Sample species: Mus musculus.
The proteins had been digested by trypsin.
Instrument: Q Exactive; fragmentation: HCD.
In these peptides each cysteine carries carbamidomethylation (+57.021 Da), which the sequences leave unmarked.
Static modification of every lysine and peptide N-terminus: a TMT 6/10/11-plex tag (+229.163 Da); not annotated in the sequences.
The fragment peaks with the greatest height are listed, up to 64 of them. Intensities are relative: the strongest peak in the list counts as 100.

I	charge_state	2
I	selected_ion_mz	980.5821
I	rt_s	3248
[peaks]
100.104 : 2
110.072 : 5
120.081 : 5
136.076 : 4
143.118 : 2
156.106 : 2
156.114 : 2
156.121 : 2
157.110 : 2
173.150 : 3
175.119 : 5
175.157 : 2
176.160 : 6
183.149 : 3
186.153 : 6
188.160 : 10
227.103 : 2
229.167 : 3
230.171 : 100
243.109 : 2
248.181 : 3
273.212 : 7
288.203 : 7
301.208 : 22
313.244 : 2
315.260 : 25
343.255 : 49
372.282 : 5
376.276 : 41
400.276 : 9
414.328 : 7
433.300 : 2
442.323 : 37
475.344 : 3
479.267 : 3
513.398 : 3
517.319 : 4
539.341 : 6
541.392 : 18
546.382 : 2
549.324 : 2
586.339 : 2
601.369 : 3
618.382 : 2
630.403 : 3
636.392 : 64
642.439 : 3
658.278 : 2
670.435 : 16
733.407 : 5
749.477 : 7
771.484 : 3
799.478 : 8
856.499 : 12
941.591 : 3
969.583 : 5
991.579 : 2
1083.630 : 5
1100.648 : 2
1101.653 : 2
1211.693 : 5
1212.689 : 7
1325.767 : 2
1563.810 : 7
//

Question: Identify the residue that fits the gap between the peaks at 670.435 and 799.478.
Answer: Gap of 129.043 observed, consistent with residue mass 129.043 for glutamate (E).

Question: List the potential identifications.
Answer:
1. LVVEEGLNQLPYK, 0.99

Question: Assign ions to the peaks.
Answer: 136.076 -> immonium Y, 230.171 -> cleaved tag, 243.109 -> int. NQ, 315.260 -> a1, 343.255 -> b1, 376.276 -> y1, 414.328 -> a2, 442.323 -> b2, 513.398 -> a3, 539.341 -> y2, 541.392 -> b3, 618.382 -> y3-H2O, 636.392 -> y3, 642.439 -> a4, 670.435 -> b4, 749.477 -> y4, 771.484 -> a5, 799.478 -> b5, 856.499 -> b6, 941.591 -> a7, 969.583 -> b7, 991.579 -> y6, 1083.630 -> b8, 1211.693 -> b9, 1212.689 -> b9+i

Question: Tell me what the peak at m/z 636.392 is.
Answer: m/z 636.392: y3, the last 3 residues (PYK), charge 1+.

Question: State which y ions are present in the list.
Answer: y1, y2, y3, y4 and y6.

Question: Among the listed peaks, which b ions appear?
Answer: b1, b2, b3, b4, b5, b6, b7, b8 and b9.

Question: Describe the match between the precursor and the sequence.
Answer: The theoretical m/z is 980.5796, which gives an error of +2.5 ppm.